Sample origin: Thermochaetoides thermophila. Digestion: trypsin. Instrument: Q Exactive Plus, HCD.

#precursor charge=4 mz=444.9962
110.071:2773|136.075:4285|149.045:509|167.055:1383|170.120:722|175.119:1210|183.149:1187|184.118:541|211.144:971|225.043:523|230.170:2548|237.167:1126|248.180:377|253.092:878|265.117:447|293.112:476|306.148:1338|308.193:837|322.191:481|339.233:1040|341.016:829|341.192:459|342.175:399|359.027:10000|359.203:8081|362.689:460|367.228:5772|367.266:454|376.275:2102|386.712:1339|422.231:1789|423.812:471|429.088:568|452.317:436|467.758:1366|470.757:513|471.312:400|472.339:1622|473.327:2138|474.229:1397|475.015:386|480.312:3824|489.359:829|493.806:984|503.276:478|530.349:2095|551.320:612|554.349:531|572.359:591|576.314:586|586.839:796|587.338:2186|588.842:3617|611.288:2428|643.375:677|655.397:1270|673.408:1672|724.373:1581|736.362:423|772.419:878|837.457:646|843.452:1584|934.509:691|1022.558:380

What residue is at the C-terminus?
Arginine (R)

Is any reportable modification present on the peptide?
Yes: a TMT 6/10/11-plex tag on the N-terminus.

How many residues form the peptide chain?
Residues: 13.

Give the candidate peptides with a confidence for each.
[+229.1629]-HLYEAPLLHDPSR (confidence 99%)

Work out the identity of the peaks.
110.071 [immonium H] | 136.075 [immonium Y] | 175.119 [y1] | 183.149 [internal PL-CO] | 184.118 [b1++] | 211.144 [internal PL] | 230.170 [cleaved tag] | 253.092 [internal HD] | 265.117 [internal YE-CO] | 293.112 [internal YE] | 306.148 [y5++] | 322.191 [b3++] | 339.233 [a1] | 341.192 [y3-H2O] | 342.175 [y3-NH3] | 359.203 [y3] | 362.689 [y6++] | 367.228 [b1] | 386.712 [b4++] | 422.231 [b5++] | 452.317 [a2] | 467.758 [y8++] | 470.757 [b6++] | 474.229 [y4] | 480.312 [b2] | 503.276 [y9++] | 576.314 [internal PLLHD] | 611.288 [y5] | 643.375 [b3] | 724.373 [y6] | 772.419 [b4] | 837.457 [y7] | 843.452 [b5] | 934.509 [y8]

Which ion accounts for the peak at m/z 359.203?
The ion y3 gives the peak at m/z 359.203; it corresponds to the last 3 residues (PSR), charge 1+.